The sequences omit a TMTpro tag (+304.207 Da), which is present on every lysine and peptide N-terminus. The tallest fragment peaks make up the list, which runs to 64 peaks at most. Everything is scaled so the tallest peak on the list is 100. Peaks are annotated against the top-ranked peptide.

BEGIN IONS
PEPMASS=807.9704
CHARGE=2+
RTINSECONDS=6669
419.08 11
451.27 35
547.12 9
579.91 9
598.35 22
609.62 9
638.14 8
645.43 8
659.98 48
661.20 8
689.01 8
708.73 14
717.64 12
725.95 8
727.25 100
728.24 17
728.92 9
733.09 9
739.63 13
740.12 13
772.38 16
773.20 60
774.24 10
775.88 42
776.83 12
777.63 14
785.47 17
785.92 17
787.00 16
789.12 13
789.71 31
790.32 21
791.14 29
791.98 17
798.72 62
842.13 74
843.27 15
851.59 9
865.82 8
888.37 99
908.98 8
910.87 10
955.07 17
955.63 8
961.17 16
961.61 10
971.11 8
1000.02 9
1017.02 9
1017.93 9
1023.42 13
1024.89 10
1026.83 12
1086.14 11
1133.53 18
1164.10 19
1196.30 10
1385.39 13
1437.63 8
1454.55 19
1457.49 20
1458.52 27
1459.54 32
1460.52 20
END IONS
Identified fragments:
y1	451.27
y2	598.35
y3	727.25
y4	842.13
y5	955.63
y7	1196.30
b1	419.08
b2	547.12
b3	659.98
b4	773.20
b5	888.37
precursor-18^2	798.72
y3 isotope	728.24
b4 isotope	774.24
y4 isotope	843.27
Possible peptides:
  NQLIN(deam)EFK, probability 99%
Mods: deamidation on N5
Elemental formula: C61[13C]14H121N13[15N]4O21
Precursor error: -0.7 ppm
Matched intensity: 45%
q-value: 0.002
Order not fixed by the main ion series: none

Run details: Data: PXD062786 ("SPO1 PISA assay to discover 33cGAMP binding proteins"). The sample was sourced from Bacillus phage SPO1. Conditions of this sample: material: phage-infected cell lysate; extract: soluble protein after heat treatment (PISA); multiplexed conditions: buffer control, 3′3′-cGAMP 200 µM, 3′3′-cGG 200 µM; heat gradient 48–58 °C. Peptides were produced with trypsin as the protease. MS/MS on Orbitrap Eclipse, fragmentation by CID. The fragment scans are low resolution (about ±0.5 m/z).